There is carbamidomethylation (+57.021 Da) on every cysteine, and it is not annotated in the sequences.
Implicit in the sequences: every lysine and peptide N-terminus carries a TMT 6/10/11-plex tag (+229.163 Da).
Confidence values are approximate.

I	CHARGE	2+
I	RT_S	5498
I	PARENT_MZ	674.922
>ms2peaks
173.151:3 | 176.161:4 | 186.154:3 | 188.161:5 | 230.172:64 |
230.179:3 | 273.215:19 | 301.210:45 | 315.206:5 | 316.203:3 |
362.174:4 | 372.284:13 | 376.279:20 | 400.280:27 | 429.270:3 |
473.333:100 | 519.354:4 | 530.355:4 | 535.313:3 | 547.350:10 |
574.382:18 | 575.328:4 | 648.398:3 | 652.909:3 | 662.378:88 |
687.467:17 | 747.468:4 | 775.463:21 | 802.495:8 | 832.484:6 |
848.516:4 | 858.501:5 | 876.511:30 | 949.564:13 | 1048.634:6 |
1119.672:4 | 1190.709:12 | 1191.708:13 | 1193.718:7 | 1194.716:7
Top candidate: AVFDITPK
Est. probability: 99%
Other contenders: none close
Elemental formula: C58[13C]8H107N11[15N]2O16; Monoisotopic mass: 1347.8168 Da; Share of listed intensity explained: 85%; Cleavages seen: 7 of 7; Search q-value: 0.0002; Species: Desulfitobacterium hafniense; Neutral mass: 1347.829 Da
Fragment assignments: 230.17 whole tag, 273.22 a1, 301.21 b1, 362.17 internal VFD, 372.28 a2, 376.28 y1, 400.28 b2, 473.33 y2, 519.35 a3, 547.35 b3, 574.38 y3, 662.38 b4, 687.47 y4, 747.47 a5, 775.46 b5, 802.50 y5, 848.52 a6, 858.50 b6-H2O, 876.51 b6, 949.56 y6, 1048.63 y7

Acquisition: Species sampled: Desulfitobacterium hafniense DCB-2. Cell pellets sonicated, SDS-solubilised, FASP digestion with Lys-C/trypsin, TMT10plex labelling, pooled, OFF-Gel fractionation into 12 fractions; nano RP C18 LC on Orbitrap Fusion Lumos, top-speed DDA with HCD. Conditions of this sample: strain: DCB-2; material: cells; extract: OFF-Gel peptide fraction; fraction: 07. The protease used was trypsin. The instrument in this experiment was Orbitrap Fusion Lumos; ions were fragmented by HCD.